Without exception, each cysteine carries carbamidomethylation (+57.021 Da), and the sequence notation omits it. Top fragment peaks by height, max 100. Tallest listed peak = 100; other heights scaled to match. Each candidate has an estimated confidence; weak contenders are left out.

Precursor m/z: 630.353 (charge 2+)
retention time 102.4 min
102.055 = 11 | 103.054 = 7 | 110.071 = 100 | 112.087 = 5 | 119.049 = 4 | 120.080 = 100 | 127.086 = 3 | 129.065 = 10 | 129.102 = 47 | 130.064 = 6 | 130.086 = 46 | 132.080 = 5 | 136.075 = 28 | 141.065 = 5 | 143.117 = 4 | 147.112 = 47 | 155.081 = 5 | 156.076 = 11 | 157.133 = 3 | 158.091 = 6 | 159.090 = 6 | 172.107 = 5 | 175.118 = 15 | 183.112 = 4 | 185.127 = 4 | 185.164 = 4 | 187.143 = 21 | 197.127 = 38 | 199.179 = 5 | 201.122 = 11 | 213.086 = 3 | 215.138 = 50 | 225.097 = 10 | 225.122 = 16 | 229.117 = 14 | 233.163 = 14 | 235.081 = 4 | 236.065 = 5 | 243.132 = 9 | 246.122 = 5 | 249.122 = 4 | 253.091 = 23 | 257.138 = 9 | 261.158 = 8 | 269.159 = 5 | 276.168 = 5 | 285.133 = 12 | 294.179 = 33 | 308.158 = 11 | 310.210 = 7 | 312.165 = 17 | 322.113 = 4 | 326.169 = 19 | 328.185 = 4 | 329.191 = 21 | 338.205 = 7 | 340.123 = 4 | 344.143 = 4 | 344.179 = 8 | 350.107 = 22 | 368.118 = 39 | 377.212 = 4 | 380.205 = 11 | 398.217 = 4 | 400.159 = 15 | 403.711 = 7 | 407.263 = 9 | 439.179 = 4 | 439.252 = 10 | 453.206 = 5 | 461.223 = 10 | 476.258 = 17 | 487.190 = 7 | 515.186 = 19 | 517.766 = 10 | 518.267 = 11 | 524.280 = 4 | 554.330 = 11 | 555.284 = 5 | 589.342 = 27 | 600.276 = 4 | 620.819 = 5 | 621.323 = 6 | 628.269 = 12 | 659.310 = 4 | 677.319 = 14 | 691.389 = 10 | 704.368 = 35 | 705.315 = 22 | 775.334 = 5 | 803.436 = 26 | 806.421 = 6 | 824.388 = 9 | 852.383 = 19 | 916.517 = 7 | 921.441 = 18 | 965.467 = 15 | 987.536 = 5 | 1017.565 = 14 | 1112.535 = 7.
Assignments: 175.118 -> y1, 329.191 -> y3, 476.258 -> y4, 589.342 -> y5, 704.368 -> y6, 803.436 -> y7, 916.517 -> y8, 1017.565 -> y9, 243.132 -> b2, 344.179 -> b3, 158.091 -> y1-NH3, 312.165 -> y3-NH3, 225.122 -> b2-H2O, 326.169 -> b3-H2O, 439.252 -> b4-H2O, 102.055 -> a1, 215.138 -> a2, 328.185 -> internal LVD, 112.087 -> Imm-R-NH3, 120.080 -> Imm-F
Call: EITLVDIFPGR
Estimated probability: 99%
Chemical formula: C58H94N14O17
Bonds covered: 8 of 10
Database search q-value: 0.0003
Protein match: BMA-ZYG-12 (Bma-zyg-12, A0A4E9FCY5)
Protein's organism: Brugia malayi
Order not fixed by the main ion series: E1-I2, P9-G10

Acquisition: The sample originates from Brugia malayi. Conditions of this sample: material: microfilariae; time: microfilariae; treatment: PNGase F deglycosylation in 18O water; extract: total tryptic peptides (no enrichment). The proteins were cleaved with trypsin. Instrument: Q Exactive; fragmentation: HCD.